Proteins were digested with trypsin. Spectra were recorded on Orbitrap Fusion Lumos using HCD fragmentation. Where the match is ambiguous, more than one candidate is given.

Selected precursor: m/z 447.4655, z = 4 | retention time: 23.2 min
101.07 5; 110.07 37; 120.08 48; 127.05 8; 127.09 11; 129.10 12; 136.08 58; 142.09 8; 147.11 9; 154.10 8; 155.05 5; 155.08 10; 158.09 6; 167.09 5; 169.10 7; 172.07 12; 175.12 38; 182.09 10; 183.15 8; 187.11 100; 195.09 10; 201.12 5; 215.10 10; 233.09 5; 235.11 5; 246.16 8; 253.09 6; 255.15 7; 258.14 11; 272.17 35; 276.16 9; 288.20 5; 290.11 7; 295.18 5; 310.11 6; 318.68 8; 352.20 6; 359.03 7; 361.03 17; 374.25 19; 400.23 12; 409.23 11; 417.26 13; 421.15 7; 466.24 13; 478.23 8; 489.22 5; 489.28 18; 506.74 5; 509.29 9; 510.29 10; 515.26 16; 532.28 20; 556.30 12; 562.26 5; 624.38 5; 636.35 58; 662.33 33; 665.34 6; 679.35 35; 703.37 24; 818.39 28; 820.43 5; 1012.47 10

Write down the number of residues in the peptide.
Length: 15 residues.

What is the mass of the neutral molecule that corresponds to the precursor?
The m/z less the proton mass (1.00728), all multiplied by 4, is 1785.833 Da.

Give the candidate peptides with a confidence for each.
QALGNYQGHDFFHPR
Confidence in the match: very high, 99%

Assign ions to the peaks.
175.12 -> y1 +R; 272.17 -> y2 +P; 409.23 -> y3 +H; 556.30 -> y4 +F; 703.37 -> y5 +F; 818.39 -> y6 +D; 478.23 -> y7^2 +H; 1012.47 -> y8 +G; 506.74 -> y8^2; 158.09 -> y1-NH3; 255.15 -> y2-NH3; 562.26 -> y9-NH3^2; 182.09 -> b2-H2O; 295.18 -> b3-H2O; 352.20 -> b4-H2O; 466.24 -> b5-H2O; 101.07 -> a1; 310.11 -> internal GHD; 110.07 -> imm. H; 120.08 -> imm. F; 136.08 -> imm. Y